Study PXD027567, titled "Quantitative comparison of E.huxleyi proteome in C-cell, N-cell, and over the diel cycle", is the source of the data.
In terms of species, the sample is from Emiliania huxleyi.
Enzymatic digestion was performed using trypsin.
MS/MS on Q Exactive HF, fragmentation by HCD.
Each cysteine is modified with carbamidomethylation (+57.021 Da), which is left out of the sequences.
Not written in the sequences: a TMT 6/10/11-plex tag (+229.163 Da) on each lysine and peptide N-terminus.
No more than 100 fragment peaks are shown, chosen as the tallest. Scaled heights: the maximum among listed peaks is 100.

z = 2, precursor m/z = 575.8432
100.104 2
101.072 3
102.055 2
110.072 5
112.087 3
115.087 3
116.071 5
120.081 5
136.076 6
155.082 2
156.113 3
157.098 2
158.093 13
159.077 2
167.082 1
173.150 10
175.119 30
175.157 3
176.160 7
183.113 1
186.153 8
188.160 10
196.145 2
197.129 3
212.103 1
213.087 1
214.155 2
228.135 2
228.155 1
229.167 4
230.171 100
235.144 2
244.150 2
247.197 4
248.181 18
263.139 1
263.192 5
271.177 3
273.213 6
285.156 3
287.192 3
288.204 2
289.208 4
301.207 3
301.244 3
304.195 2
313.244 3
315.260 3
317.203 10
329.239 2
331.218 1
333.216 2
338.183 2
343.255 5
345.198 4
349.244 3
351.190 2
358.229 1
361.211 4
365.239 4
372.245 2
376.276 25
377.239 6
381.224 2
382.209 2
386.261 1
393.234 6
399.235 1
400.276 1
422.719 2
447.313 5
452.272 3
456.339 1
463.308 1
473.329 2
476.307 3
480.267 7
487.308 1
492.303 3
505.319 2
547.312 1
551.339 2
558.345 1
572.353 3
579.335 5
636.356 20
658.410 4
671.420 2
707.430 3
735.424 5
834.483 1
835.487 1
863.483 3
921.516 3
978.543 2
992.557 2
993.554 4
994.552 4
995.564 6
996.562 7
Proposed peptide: SYVGVQIR
Conf.: 99%
Mods: only the fixed ones | Monoisotopic mass: 1149.6709 Da | Precursor error: +0.8 ppm | Bonds covered: 7 of 7 | Precursor neutral mass: 1149.672 Da
Assigned peaks:
* 175.119 = y1
* 288.204 = y2
* 572.353 = y5
* 671.420 = y6
* 834.483 = y7
* 317.203 = b1
* 480.267 = b2
* 579.335 = b3
* 636.356 = b4
* 735.424 = b5
* 863.483 = b6
* 158.093 = y1-17
* 271.177 = y2-17
* 399.235 = y3-17
* 289.208 = a1
* 452.272 = a2
* 551.339 = a3
* 707.430 = a5
* 835.487 = a6
* 285.156 = internal-GVQ
* 101.072 = imm(Q)
* 112.087 = imm(R-17)
* 136.076 = imm(Y)
* 230.171 = intact tag